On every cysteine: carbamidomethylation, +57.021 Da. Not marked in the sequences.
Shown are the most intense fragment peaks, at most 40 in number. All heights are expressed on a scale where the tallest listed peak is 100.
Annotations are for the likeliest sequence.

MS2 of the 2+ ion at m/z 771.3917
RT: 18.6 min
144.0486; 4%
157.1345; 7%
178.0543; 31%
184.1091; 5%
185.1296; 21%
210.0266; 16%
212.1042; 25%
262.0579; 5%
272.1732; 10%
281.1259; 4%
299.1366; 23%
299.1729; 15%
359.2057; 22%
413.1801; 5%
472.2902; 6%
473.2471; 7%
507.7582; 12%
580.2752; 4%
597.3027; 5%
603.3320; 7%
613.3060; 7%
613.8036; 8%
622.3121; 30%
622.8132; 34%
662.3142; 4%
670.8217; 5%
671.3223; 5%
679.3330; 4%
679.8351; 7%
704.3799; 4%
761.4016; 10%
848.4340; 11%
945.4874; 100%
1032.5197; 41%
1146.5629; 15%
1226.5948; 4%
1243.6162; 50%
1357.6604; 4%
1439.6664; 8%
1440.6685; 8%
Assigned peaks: [(272.17, "y2 +PR"), (359.21, "y3 +S"), (472.29, "y4 +I"), (603.33, "y5 +M"), (704.38, "y6 +T"), (761.40, "y7 +G"), (848.43, "y8 +S"), (945.49, "y9 +P"), (473.25, "y9++"), (1032.52, "y10 +S"), (1146.56, "y11 +N"), (1243.62, "y12 +P"), (622.31, "y12++"), (1357.66, "y13 +N"), (679.33, "y13++"), (185.13, "b2 +IA"), (299.17, "b3 +N"), (597.30, "b6 +PNS"), (507.76, "y10-H2O++"), (1226.59, "y12-NH3"), (613.31, "y12-H2O++"), (613.80, "y12-NH3++"), (670.82, "y13-NH3++"), (580.28, "b6-NH3"), (157.13, "a2"), (184.11, "internal NP-CO"), (212.10, "internal NP"), (281.13, "internal PNS-H2O"), (299.14, "internal PNS"), (413.18, "internal NPNS"), (622.81, "y12++ isotope"), (671.32, "y13-NH3++ isotope"), (679.84, "y13++ isotope")]
Sequences that fit:
#1 IANPNSPSGTMISPR, near certain, 99%
Modified residues: none | Mass error: +1.3 ppm | Share of listed intensity explained: 87% | Bonds covered: 12 of 14 | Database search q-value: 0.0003 | Source protein: Histidinol-phosphate aminotransferase (hisC, A0A2C9CC12) | Organism: Kuenenia stuttgartiensis | Termini: one end was not made by the enzyme

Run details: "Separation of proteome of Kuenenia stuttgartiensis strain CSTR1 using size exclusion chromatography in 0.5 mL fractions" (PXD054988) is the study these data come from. Taxonomy: Candidatus Kuenenia stuttgartensis. Conditions of this sample: run type: fraction series; strain: CSTR1; material: cell extract; extract: size exclusion fraction F17 (0.5 mL); fraction: F17. The proteins were cleaved with trypsin. The instrument was Orbitrap Fusion, and the fragmentation method was HCD.